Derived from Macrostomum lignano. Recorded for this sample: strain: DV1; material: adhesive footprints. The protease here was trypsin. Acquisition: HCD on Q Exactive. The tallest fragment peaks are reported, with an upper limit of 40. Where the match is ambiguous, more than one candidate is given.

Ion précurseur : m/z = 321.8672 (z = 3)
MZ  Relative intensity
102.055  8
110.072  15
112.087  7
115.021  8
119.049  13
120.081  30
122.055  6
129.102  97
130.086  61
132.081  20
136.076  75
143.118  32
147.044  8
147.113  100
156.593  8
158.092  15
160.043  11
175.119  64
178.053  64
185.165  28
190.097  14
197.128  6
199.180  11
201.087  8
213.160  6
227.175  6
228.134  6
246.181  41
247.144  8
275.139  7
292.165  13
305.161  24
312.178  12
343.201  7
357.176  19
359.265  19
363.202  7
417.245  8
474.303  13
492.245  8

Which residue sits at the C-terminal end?
K, lysine.

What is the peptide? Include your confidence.
YKAEILVK (0.99)

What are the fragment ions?
102.055 (imm. E), 129.102 (y1-H2O), 130.086 (y1-NH3), 136.076 (imm. Y), 147.113 (y1), 246.181 (y2), 275.139 (b2-NH3), 292.165 (b2), 359.265 (y3), 363.202 (b3), 492.245 (b4)

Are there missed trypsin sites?
1 (after K2).

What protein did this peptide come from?
VWFD domain-containing protein (BOX15_Mlig026472g1, A0A267H9D8), residues 722 to 729 (not unique: other genes encoding it, 2).

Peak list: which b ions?
b2, b3 and b4.